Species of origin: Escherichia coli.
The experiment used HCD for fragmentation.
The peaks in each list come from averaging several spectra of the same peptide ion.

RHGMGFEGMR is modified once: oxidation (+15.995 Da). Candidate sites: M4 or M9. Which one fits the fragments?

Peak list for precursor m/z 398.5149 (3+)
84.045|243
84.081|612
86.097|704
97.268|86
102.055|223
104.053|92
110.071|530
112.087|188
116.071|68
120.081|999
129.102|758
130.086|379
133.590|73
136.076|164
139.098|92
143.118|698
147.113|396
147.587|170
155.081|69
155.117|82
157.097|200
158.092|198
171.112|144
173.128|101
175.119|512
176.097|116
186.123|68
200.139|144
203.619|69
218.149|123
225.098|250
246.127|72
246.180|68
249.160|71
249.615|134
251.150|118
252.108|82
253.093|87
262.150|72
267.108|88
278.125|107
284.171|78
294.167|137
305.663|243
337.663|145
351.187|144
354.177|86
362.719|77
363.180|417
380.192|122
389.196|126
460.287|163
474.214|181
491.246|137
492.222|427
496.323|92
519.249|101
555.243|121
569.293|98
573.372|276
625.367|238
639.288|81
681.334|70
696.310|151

RHGM(+15.99)GFEGMR, with M4 as the site. Take y3 at 363.180, y4 at 492.222 and y6 at 696.310: this evidence fits M4 and not M9.

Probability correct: 99%
Assigned peaks: 84.05 is imm E-H2O, 102.06 is imm E, 104.05 is imm M, 110.07 is imm H, 112.09 is imm R-NH3, 120.08 is imm F, 147.59 is b2++, 158.09 is y1-NH3, 175.12 is y1, 176.10 is b3++, 249.62 is b4++, 278.13 is b5++, 294.17 is b2, 351.19 is b3, 363.18 is y3, 474.21 is y4-H2O, 491.25 is b5-CH4SO, 492.22 is y4, 555.24 is b5, 639.29 is y5, 696.31 is y6